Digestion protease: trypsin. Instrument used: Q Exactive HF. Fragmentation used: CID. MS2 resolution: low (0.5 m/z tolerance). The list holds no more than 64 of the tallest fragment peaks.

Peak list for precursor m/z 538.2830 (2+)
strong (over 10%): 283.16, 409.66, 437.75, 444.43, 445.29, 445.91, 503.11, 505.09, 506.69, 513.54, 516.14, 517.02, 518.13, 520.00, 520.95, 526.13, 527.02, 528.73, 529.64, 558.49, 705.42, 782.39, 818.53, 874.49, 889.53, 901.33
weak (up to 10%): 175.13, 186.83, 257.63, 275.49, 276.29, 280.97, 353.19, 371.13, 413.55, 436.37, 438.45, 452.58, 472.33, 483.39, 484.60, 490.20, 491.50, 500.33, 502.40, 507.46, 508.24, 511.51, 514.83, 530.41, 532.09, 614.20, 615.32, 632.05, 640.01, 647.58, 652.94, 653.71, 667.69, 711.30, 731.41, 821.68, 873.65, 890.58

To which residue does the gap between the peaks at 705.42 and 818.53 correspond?
The gap is 113.11, which matches leucine or isoleucine (L/I), residue mass 113.08.

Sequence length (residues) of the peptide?
Number of residues: 10.

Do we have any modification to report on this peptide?
Yes, the peptide bears oxidation on M5.

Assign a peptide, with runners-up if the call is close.
1. SVAIM[Oxidation]NPATR (firm)

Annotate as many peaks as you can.
175.13 (y1) | 444.43 (y4) | 558.49 (y5) | 705.42 (y6) | 818.53 (y7) | 889.53 (y8) | 445.29 (y8^2) | 371.13 (b4) | 518.13 (b5) | 901.33 (b9) | 500.33 (b5-18) | 615.32 (b6-17) | 711.30 (b7-18) | 782.39 (b8-18) | 890.58 (y8 13C)

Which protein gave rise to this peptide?
NADP-dependent glyceraldehyde-3-phosphate dehydrogenase (ALDH11A3, Q1WIQ6), residues 32 to 41; it is shared, with other genes numbering 2.